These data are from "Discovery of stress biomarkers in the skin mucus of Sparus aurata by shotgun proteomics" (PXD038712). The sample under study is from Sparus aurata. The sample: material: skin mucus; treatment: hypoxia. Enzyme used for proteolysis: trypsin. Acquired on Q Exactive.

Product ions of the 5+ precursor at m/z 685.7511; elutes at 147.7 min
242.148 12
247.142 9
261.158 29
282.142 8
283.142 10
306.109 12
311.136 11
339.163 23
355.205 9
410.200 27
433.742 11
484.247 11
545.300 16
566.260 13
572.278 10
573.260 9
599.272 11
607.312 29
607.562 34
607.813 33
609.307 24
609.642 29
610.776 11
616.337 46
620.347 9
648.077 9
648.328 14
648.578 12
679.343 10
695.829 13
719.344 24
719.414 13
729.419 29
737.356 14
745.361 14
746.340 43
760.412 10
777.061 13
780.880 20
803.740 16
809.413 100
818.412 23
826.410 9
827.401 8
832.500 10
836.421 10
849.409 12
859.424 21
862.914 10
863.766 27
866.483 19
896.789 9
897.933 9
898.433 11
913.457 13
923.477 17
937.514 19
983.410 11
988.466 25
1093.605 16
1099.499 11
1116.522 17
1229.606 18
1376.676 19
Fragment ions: b2 = 242.148 | int. FV = 247.142 | b3-NH3 = 282.142 | int. YF-CO = 283.142 | int. YF = 311.136 | b4-NH3 = 339.163 | b5-NH3 = 410.200 | y8++ = 433.742 | y5 = 545.300 | b6-H2O = 572.278 | b6-NH3 = 573.260 | y6 = 616.337 | b7-H2O = 719.344 | y7 = 729.419 | b7 = 737.356 | y22+++ = 777.061 | y23+++ = 809.413 | b8-H2O = 818.412 | b8 = 836.421 | y24+++ = 863.766 | y8 = 866.483 | y25+++ = 896.789 | y17-NH3++ = 923.477 | y9 = 937.514 | y11 = 1093.605
Leading candidate: QLGGAYFVYPGASHNRFEHSIGVAHLAGELAR 0.90
Theoretical neutral mass: 3423.7225 Da; Precursor mass error: -1.0 ppm; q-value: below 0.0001; Precursor neutral mass: 3423.719 Da